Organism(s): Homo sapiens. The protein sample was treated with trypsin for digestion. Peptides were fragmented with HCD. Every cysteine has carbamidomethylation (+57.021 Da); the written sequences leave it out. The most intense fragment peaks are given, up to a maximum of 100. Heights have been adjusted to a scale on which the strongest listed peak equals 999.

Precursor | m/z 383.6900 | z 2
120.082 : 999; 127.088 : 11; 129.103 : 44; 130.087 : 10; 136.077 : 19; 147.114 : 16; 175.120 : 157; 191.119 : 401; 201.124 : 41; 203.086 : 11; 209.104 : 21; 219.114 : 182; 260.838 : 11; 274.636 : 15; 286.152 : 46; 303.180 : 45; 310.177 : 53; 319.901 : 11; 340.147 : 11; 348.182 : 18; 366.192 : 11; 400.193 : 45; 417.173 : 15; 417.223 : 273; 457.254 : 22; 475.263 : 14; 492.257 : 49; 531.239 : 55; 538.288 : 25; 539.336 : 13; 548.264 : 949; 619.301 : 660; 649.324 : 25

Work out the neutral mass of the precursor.
Mass (neutral) 765.365 Da, computed as (m/z − 1.00728) × 2.

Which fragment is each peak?
175.12 [y1 +R], 303.18 [y2 +Q], 417.22 [y3 +N], 548.26 [y4 +M], 274.64 [y4^2], 619.30 [y5 +A], 219.11 [b2 +FA], 286.15 [y2-NH3], 400.19 [y3-NH3], 531.24 [y4-NH3], 191.12 [a2], 203.09 [int. AM], 120.08 [immonium F]

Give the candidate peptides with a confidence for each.
FAMNQR
ID confidence: confident, 99%
Competing matches: n/a

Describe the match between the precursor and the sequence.
A theoretical m/z of 383.6869 puts the error at +8.1 ppm.